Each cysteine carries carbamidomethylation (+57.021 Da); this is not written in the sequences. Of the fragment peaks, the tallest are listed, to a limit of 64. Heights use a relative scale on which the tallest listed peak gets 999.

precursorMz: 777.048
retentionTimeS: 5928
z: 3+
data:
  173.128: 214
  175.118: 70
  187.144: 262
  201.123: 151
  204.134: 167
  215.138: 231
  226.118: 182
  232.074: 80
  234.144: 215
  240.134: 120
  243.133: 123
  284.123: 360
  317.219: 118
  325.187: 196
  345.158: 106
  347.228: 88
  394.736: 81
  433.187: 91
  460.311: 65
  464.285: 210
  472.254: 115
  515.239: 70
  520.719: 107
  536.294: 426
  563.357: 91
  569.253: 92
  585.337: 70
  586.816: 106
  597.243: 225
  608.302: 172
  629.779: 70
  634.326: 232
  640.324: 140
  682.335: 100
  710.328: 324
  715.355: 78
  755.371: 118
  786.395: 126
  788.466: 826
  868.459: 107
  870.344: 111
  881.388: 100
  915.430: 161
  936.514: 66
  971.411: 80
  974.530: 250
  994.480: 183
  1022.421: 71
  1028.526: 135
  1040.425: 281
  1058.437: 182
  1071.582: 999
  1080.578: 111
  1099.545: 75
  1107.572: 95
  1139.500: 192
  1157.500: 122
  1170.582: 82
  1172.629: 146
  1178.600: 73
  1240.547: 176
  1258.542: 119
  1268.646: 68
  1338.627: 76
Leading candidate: IEGCHICTSVTPGEPQVFLGK
ID confidence: near certain, 99%
Chemical formula: C101H161N27O32S2
Calculated monoisotopic mass: 2328.1242 Da
Bond coverage: 13 of 20
Source protein: Kinesin-like protein KIF21A (Kif21a, Q9QXL2)
Protein's organism: Mus musculus
Peak assignments: 173.128: internal VT-CO, 201.123: internal VT, 204.134: y2, 215.138: a2, 226.118: internal PQ, 243.133: b2, 284.123: internal PGE, 317.219: y3, 325.187: internal PQV, 394.736: y7++, 464.285: y4, 472.254: internal PQVF, 520.719: b9-H2O++, 536.294: y10++, 563.357: y5, 569.253: a5, 585.337: internal PQVFL, 586.816: y11++, 597.243: b5, 608.302: internal PGEPQV, 629.779: b11++, 682.335: a6, 710.328: b6, 788.466: y7, 971.411: b8, 974.530: y9, 1040.425: b9-H2O, 1058.437: b9, 1071.582: y10, 1139.500: b10-H2O, 1157.500: b10, 1172.629: y11, 1240.547: b11-H2O, 1258.542: b11

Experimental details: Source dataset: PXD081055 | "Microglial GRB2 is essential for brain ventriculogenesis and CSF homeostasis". This one is from Mus musculus. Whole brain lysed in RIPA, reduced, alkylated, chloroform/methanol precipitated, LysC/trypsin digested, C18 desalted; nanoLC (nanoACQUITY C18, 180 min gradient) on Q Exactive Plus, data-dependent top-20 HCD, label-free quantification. The sample: material: whole brain; genotype: wild type (Grb2 fl/fl control). Proteins were subjected to digestion with trypsin. MS instrument: Q Exactive Plus | fragmentation: HCD.